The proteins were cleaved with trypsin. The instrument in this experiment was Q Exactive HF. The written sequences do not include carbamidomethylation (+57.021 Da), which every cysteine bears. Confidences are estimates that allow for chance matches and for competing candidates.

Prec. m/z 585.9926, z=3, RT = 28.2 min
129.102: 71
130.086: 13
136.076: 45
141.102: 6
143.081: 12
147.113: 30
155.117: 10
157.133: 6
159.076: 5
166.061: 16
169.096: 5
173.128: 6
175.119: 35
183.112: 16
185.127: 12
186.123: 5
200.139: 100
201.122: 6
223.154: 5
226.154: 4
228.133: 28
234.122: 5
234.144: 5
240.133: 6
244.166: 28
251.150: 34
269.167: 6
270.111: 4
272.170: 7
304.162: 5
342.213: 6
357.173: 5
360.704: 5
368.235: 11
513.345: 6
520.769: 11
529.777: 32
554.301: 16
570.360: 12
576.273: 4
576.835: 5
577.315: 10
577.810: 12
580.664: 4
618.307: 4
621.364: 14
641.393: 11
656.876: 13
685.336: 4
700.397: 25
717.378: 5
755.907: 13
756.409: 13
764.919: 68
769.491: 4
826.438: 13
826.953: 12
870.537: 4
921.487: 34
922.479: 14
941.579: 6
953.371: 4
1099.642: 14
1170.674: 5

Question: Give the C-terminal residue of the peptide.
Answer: Lysine, symbol K.

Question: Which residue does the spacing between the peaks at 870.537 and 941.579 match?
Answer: The residue matching the gap of 71.042 is alanine (A), residue mass 71.037.

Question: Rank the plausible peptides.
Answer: NIESAAASAATKAPTKPK (confidence 99%)

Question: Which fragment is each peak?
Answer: 147.113 (y1), 244.166 (y2), 570.360 (y5), 641.393 (y6), 769.491 (y7), 870.537 (y8), 941.579 (y9), 1099.642 (y11), 1170.674 (y12), 621.364 (y13++), 656.876 (y14++), 700.397 (y15++), 764.919 (y16++), 228.133 (b2), 357.173 (b3), 129.102 (y1-H2O), 130.086 (y1-NH3), 226.154 (y2-H2O), 576.835 (y12-H2O++), 755.907 (y16-H2O++), 756.409 (y16-NH3++), 200.139 (a2), 141.102 (int(AP-CO)), 143.081 (int(AA)), 159.076 (int(SA)), 169.096 (int(AP))

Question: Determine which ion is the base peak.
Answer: Peak at m/z 200.139, assigned a2: the first 2 residues (NI), charge 1+, minus CO.

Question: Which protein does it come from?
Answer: Microtubule-associated protein futsch (A0A7M7HGD8), residues 766 to 783; number of other genes with the same peptide: 1.